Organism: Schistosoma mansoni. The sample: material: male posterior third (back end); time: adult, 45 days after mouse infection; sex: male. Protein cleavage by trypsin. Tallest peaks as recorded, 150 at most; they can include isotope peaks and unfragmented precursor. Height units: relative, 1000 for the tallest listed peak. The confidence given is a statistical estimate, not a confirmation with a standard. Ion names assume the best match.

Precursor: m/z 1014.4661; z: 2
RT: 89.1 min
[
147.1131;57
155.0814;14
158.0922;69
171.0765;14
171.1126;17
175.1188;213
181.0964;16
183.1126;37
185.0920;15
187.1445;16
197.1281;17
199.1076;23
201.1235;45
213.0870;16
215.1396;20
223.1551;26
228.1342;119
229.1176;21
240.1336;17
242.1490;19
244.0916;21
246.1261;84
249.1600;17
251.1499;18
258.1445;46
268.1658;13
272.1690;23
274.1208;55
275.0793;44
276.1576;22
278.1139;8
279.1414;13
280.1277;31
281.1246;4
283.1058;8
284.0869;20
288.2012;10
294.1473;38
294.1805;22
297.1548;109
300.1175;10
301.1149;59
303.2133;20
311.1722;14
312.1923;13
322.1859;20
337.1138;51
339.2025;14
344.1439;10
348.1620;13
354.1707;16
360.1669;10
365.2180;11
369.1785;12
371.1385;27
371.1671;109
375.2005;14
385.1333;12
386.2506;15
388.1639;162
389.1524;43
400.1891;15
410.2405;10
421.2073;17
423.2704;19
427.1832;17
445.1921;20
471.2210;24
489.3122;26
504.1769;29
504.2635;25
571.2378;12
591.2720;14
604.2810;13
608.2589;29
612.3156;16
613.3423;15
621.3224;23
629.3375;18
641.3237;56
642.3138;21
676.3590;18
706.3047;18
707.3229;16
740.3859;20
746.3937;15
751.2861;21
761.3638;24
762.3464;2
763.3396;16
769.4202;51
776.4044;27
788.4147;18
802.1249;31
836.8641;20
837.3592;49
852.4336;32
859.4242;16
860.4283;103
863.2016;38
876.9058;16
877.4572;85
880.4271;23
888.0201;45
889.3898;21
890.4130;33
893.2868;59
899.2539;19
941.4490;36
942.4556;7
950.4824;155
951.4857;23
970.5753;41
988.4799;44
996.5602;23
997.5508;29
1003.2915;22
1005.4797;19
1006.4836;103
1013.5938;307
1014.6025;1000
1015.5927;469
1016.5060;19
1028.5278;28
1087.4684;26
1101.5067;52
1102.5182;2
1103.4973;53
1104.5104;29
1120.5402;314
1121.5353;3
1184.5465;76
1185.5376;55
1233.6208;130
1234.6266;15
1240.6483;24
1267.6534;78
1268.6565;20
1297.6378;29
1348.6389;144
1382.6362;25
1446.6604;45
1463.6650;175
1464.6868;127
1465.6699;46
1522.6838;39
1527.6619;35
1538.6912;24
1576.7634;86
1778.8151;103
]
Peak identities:
m/z 175.1188: y1 +R
m/z 303.2133: y2 +K
m/z 941.4490: y7
m/z 1184.5465: y9 +NE
m/z 1527.6619: y12 +DDI
m/z 228.1342: b2 +LN
m/z 388.1639: b3 +C[+57.0215]
m/z 1087.4684: b9
m/z 158.0922: y1-NH3
m/z 386.2506: y3-CH4SO
m/z 629.3375: y5-CH4SO
m/z 776.4044: y6-CH4SO
m/z 1120.5402: y9-CH4SO
m/z 1233.6208: y10-CH4SO
m/z 1348.6389: y11-CH4SO
m/z 1463.6650: y12-CH4SO
m/z 1576.7634: y13-CH4SO
m/z 371.1385: b3-NH3
m/z 360.1669: a3
m/z 942.4556: y7 M+1
m/z 1121.5353: y9-CH4SO M+1
m/z 1234.6266: y10-CH4SO M+1
Rank 1: LNC[+57.0215]IDDINETFNEM[+15.9949]KR
Match probability: 99%
Mods: carbamidomethylation on C3 and oxidation on M14; Chemical formula: C83H134N24O31S2; Theoretical neutral mass: 2026.9088 Da; Precursor error: +4.3 ppm; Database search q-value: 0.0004; Measured neutral mass: 2026.918 Da